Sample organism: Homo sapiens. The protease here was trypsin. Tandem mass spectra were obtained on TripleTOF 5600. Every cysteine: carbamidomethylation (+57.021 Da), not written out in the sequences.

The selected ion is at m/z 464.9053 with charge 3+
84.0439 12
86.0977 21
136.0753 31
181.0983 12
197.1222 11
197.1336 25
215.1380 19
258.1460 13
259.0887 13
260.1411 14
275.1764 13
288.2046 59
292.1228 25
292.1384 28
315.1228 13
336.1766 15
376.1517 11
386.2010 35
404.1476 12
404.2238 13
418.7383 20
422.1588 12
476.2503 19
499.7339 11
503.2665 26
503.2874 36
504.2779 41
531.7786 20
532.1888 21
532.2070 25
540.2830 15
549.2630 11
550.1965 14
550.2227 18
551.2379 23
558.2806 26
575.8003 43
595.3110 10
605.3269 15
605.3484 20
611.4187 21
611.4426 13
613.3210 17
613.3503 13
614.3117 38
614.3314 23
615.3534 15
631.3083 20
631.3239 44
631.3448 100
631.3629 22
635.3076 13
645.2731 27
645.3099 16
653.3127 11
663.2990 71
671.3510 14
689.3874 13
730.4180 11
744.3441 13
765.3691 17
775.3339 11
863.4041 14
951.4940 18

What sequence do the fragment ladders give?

Precursor neutral mass is 1391.694 Da (m/z 464.9053, charge state 3+).

Reading the y ions from the C-terminus, with water plus a proton (19.018) as the start:
y2 275.1764: +256.1586 = possibly K + Q
y3 404.2238: +129.0474 = E
y4 503.2874: +99.0636 = V
y5 631.3448: +128.0574 = Q
y6 730.4180: +99.0732 = V
From: last y ion; to: whole peptide (MH+); difference: 662.28 = a stretch that the mass alone does not identify

b ions read from the N-terminal end; the starting point is a proton (1.007):
b2 259.0887: +258.0814 = maybe E + E
b3 422.1588: +163.0701 = Y
b4 550.2227: +128.0639 = Q
b5 663.2990: +113.0763 = L/I

Result: <gap 258.0814>YQLVQVE<gap 256.1586>, incomplete where a mass is shown. Leu and Ile weigh the same, so both are written L.

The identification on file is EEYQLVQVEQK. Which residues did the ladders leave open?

The gap of 258.0814 is EE, calculated 258.085.
The gap of 256.1586 is QK, calculated 256.154.
The peptide's calculated mass is 1391.693 Da.

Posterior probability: 99%
Annotation: 275.1764: y2 +QK, 404.2238: y3 +E, 503.2874: y4 +V, 631.3448: y5 +Q, 730.4180: y6 +V, 259.0887: b2 +EE, 422.1588: b3 +Y, 550.2227: b4 +Q, 663.2990: b5 +L, 258.1460: y2-NH3, 386.2010: y3-H2O, 613.3210: y5-H2O, 614.3117: y5-NH3, 404.1476: b3-H2O, 532.2070: b4-H2O, 744.3441: b6-H2O, 635.3076: a5, 84.0439: imm E-H2O, 86.0977: imm L/I, 136.0753: imm Y